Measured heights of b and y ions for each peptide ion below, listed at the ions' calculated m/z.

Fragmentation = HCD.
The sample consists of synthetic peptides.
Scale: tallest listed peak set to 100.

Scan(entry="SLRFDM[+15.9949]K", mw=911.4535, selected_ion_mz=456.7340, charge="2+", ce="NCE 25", moz=np.array([147.113, 201.123, 294.148, 356.676, 357.224, 383.681, 409.175, 413.218, 504.293, 556.244, 619.320, 712.345, 766.355]), i=np.array([17, 5, 45, 1, 5, 4, 1, 1, 1, 6, 100, 6, 22]), ion=["y1", "b2", "y2", "y5²⁺", "b3", "b6²⁺", "y3", "y6²⁺", "b4", "y4", "b5", "y5", "b6"])

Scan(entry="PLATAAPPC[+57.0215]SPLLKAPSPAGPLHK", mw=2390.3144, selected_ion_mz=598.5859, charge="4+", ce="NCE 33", moz=np.array([147.113, 211.144, 247.658, 276.169, 282.181, 284.172, 311.687, 360.214, 383.229, 397.256, 403.730, 452.256, 454.266, 475.957, 487.775, 494.309, 504.968, 525.303, 551.330, 551.822, 590.663, 608.364, 622.356, 622.367, 623.013, 664.906, 713.432, 719.409, 719.420, 744.916, 756.948, 793.442, 806.452, 836.958, 836.964, 879.439, 885.485, 885.490, 903.505, 934.017, 966.471, 974.542, 1102.637, 1215.721, 1425.858]), i=np.array([7, 30, 1, 2, 22, 10, 28, 32, 13, 1, 1, 13, 24, 13, 6, 7, 1, 100, 16, 6, 4, 9, 22, 22, 26, 5, 34, 25, 25, 1, 17, 2, 7, 11, 11, 3, 30, 30, 40, 9, 3, 17, 7, 2, 1]), ion=["y1", "b2", "y4²⁺", "y5²⁺", "b3", "y2", "y6²⁺", "y7²⁺", "b4", "y3", "y8²⁺", "y9²⁺", "b5", "y14³⁺", "y10²⁺", "y4", "y15³⁺", "b6", "y5", "y11²⁺", "y17³⁺", "y12²⁺", "b7", "y6", "y18³⁺", "y13²⁺", "y14²⁺", "b8", "y7", "b15²⁺", "y15²⁺", "b16²⁺", "y8", "b17²⁺", "y16²⁺", "b9", "b18²⁺", "y17²⁺", "y9", "y18²⁺", "b10", "y10", "y11", "y12", "y14"])

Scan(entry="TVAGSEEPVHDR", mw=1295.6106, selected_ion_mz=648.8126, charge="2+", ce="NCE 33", moz=np.array([175.119, 201.123, 272.160, 290.146, 329.182, 376.688, 416.214, 427.205, 441.209, 484.725, 513.236, 526.273, 545.257, 548.755, 598.289, 623.326, 674.299, 752.369, 771.352, 870.420, 881.411, 968.443, 1007.479, 1025.465, 1096.502, 1122.506, 1195.570]), i=np.array([15, 74, 12, 9, 3, 1, 1, 14, 2, 9, 17, 3, 1, 52, 6, 81, 2, 24, 1, 1, 16, 16, 3, 44, 100, 1, 1]), ion=["y1", "b2", "b3", "y2", "b4", "y6²⁺", "b5", "y3", "y7²⁺", "y8²⁺", "y9²⁺", "y4", "b6", "y10²⁺", "y11²⁺", "y5", "b7", "y6", "b8", "b9", "y7", "y8", "b10", "y9", "y10", "b11", "y11"])